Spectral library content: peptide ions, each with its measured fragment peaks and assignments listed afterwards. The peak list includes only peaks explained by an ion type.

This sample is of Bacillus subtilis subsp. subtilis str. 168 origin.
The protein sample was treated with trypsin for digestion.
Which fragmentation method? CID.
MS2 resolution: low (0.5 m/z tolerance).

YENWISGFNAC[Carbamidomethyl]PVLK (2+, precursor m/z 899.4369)
{407.06, 5} (b3)|{456.33, 18} (y4)|{565.33, 7} (a4)|{593.32, 9} (b4)|{594.32, 3} (b4 M+1)|{616.38, 12} (y5)|
{678.35, 9} (a5)|{687.40, 11} (y6)|{689.36, 13} (b5-NH3)|{706.31, 12} (b5)|{753.63, 9} (y13^2)|{776.41, 6} (b6-NH3)|
{793.24, 7} (b6)|{801.44, 25} (y7)|{833.45, 4} (b7-NH3)|{834.48, 3} (b7-NH3 M+1)|{850.41, 3} (b7)|{948.59, 13} (y8)|
{969.49, 4} (a8)|{980.45, 5} (b8-NH3)|{997.58, 4} (b8)|{1005.62, 40} (y9)|{1092.59, 100} (y10)|{1093.67, 8} (y10 M+1)|
{1111.53, 4} (b9)|{1165.61, 5} (b10-NH3)|{1182.56, 7} (b10)|{1205.80, 37} (y11)|{1342.56, 13} (b11)|{1391.85, 5} (y12)|
{1505.89, 3} (y13)|{1538.76, 3} (b13)|{1651.81, 5} (b14)|{1652.80, 3} (b14 M+1)
Estimated probability: 99%

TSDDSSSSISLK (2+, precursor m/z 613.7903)
{347.27, 10} (y3)|{547.35, 14} (y5)|{604.64, 100} (precursor-H2O^2)|{634.49, 9} (y6)|{721.41, 18} (y7)|{808.57, 18} (y8)|
{923.58, 13} (y9)|{1038.62, 36} (y10)|{1039.59, 8} (y10 M+1)
Estimated probability: 99%

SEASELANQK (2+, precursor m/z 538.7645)
{189.14, 5} (a2)|{217.06, 17} (b2)|{288.12, 12} (b3)|{357.26, 5} (b4-H2O)|{375.31, 6} (b4)|{389.31, 50} (y3)|
{430.94, 9} (y8^2)|{460.24, 30} (y4)|{495.43, 6} (y9^2)|{504.23, 11} (b5)|{529.62, 100} (precursor-H2O^2)|{573.44, 25} (y5)|
{617.28, 15} (b6)|{688.33, 21} (b7)|{702.42, 15} (y6)|{785.46, 4} (b8-NH3)|{789.47, 30} (y7)|{860.46, 58} (y8)|
{861.39, 5} (y8 M+1)
Estimated probability: 99%

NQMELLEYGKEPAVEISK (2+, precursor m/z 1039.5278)
{374.18, 9} (b3)|{476.28, 18} (y4)|{503.31, 20} (b4)|{599.35, 12} (b5-NH3)|{616.38, 24} (b5)|{711.44, 12} (b6-H2O)|
{712.38, 13} (b6-NH3)|{729.45, 14} (b6)|{743.50, 100} (y7)|{744.48, 31} (y7 M+1)|{841.35, 17} (b7-NH3)|{852.98, 17} (y15^2)|
{854.54, 14} (y8-H2O)|{858.40, 21} (b7)|{866.51, 11} (b15^2)|{872.59, 40} (y8)|{873.56, 21} (y8 M+1)|{1000.66, 19} (y9)|
{1001.63, 11} (y9 M+1)|{1003.65, 18} (b8-H2O)|{1021.63, 43} (b8)|{1057.63, 59} (y10)|{1058.77, 37} (y10 M+1)|{1078.63, 11} (b9)|
{1220.70, 71} (y11)|{1221.73, 40} (y11 M+1)|{1317.72, 26} (b11-H2O)|{1318.76, 15} (b11-H2O M+1)|{1331.77, 10} (y12-H2O)|{1332.69, 12} (y12-NH3)|
{1335.68, 62} (b11)|{1336.66, 43} (b11 M+1)|{1349.81, 72} (y12)|{1350.86, 41} (y12 M+1)|{1462.79, 37} (y13)|{1463.89, 27} (y13 M+1)|
{1576.00, 16} (y14)|{1602.83, 12} (b14)|{1731.86, 30} (b15)|{1732.92, 18} (b15 M+1)|{1845.06, 22} (b16)|{1846.02, 13} (b16 M+1)
Estimated probability: 99%

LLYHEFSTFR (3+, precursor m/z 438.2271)
{199.10, 13} (a2)|{227.11, 8} (b2)|{402.32, 3} (b6^2)|{510.34, 5} (y4)|{543.83, 100} (y8^2)|{600.43, 25} (y9^2)|
{657.46, 2} (y5)|{786.42, 3} (y6)
Estimated probability: 99%